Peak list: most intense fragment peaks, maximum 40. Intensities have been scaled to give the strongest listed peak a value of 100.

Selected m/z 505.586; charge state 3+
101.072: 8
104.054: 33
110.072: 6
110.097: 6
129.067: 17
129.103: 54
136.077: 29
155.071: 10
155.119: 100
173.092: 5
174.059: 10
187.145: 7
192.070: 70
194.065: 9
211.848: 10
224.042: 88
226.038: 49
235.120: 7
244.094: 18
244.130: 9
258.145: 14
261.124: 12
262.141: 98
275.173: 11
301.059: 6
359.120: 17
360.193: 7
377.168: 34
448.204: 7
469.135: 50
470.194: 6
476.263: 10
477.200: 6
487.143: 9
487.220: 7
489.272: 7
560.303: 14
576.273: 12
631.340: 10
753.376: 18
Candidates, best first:
- PHGALYNMAAVDQK 95%
Monoisotopic mass: 1513.7347 Da | Matched intensity: 24% | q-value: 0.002 | From protein: 5-oxoprolinase subunit A (pxpA, P42963) | Neutral mass: 1513.736 Da
Labelled peaks: imm(Q) (101.07); imm(M) (104.05); imm(H) (110.07); y1-H2O (129.10); imm(Y) (136.08); b2 (235.12); y2-NH3 (258.15); y2 (275.17); b5 (476.26); y4 (489.27); y5 (560.30); y6 (631.34); b7 (753.38)

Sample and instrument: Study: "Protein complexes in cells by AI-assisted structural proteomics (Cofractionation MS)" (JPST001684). Sample species: Bacillus subtilis subsp. subtilis str. 168. The sample: strain: 168. The protein sample was treated with trypsin for digestion. Run on Q Exactive.